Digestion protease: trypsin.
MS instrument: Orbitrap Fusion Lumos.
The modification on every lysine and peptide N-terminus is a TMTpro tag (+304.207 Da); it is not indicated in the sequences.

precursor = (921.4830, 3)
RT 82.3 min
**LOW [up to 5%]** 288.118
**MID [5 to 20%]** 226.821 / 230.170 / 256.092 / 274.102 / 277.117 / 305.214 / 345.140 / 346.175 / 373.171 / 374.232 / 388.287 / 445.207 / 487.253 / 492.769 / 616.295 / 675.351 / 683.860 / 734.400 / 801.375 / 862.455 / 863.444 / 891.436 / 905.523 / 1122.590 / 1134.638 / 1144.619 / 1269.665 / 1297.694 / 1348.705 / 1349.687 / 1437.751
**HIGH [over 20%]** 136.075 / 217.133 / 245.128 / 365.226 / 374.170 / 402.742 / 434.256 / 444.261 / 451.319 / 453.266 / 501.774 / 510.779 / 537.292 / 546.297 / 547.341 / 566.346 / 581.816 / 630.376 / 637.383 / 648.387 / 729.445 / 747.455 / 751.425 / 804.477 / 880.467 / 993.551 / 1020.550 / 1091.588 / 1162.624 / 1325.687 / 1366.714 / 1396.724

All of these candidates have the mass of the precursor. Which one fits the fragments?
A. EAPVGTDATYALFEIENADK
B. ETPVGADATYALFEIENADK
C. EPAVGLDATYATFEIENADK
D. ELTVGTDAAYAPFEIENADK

D, namely ELTVGTDAAYAPFEIENADK. Matched b and y ion counts: 9 for A, 9 for B, 9 for C and 22 for D.

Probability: 0.99
Interpreted peaks: imm. Y = 136.075; internal PF-CO = 217.133; internal PF = 245.128; internal GTD-H2O = 256.092; internal GTD = 274.102; internal FE = 277.117; internal TDA = 288.118; cleaved tag = 305.214; internal GTDA = 345.140; internal VGTD = 373.171; internal PFE = 374.170; b1 = 434.256; internal APFE = 445.207; y1 = 451.319; internal PFEI = 487.253; b2 = 547.341; y2 = 566.346; internal PFEIE = 616.295; b3-H2O = 630.376; y3 = 637.383; b3 = 648.387; y9-NH3(2+) = 675.351; y9(2+) = 683.860; b4-H2O = 729.445; y4-NH3 = 734.400; b4 = 747.455; y4 = 751.425; b5 = 804.477; y5-H2O = 862.455; y5-NH3 = 863.444; y5 = 880.467; b6 = 905.523; y6 = 993.551; b7 = 1020.550; b8 = 1091.588; y7 = 1122.590; b9-H2O = 1144.619; b9 = 1162.624; y8 = 1269.665; a10 = 1297.694; b10 = 1325.687; y9-H2O = 1348.705; y9-NH3 = 1349.687; y9 = 1366.714; b11 = 1396.724; y10 = 1437.751